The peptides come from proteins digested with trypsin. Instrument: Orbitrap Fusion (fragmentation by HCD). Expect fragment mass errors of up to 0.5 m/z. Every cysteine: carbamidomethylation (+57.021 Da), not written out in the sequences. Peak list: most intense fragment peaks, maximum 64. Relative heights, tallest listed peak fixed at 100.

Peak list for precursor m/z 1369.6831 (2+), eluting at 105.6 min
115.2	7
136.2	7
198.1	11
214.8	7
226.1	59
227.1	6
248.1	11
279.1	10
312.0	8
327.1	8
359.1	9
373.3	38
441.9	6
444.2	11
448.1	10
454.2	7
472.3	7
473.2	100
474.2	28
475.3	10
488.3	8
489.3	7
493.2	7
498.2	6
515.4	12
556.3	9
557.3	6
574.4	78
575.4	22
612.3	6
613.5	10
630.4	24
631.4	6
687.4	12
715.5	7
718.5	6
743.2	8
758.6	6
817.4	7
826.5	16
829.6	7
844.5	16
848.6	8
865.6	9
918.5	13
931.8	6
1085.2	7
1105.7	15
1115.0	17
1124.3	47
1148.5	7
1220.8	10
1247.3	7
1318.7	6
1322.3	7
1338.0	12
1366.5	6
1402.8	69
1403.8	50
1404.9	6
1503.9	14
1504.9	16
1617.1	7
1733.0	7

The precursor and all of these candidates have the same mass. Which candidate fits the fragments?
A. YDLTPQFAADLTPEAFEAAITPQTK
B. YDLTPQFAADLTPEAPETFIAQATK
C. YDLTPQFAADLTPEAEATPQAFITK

A, namely YDLTPQFAADLTPEAFEAAITPQTK.

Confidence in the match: very high, 99%
Peak labels: y2 (248.1) | b2 (279.1) | y3-NH3 (359.1) | y4 (473.2) | y4 isotope (474.2) | b4 (493.2) | y5-H2O (556.3) | y5 (574.4) | y5 isotope (575.4) | y6 (687.4) | b6 (718.5) | y7 (758.6) | y8 (829.6) | b7-NH3 (848.6) | b7 (865.6) | b8-H2O (918.5) | y10 (1105.7) | b12-H2O (1318.7) | y13 (1402.8) | y13 isotope (1403.8) | y14 (1503.9) | y14 isotope (1504.9)